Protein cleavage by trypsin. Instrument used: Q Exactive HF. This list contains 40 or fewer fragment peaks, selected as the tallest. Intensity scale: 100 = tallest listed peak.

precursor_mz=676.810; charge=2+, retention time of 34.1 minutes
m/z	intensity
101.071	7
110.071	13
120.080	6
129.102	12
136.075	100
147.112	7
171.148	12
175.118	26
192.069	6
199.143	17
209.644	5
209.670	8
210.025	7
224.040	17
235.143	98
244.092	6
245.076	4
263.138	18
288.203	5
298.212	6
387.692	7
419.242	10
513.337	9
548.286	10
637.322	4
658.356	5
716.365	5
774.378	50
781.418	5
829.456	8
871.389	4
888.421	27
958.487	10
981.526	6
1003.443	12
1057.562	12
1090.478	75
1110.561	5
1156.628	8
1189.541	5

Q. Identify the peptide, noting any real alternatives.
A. YVSDNPEEMIR
Conf.: very strong

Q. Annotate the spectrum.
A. 136.075 = Imm-Y, 235.143 = a2+, 1090.478 = y9+, 774.378 = y6+, 888.421 = y7+, 175.118 = y1+, 263.138 = b2+, 1003.443 = y8+, 419.242 = y3+, 548.286 = y4+, 387.692 = y6++, 1189.541 = y10+, 288.203 = y2+, 871.389 = y7-NH3+

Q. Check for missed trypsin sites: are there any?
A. Missed cleavages: none.

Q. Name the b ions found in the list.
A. b2.

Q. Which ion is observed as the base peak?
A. m/z 136.075 represents Imm-Y, namely the immonium ion of tyrosine.

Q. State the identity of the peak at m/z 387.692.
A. The m/z 387.692 peak is y6++, meaning the last 6 residues (PEEMIR), charge 2+.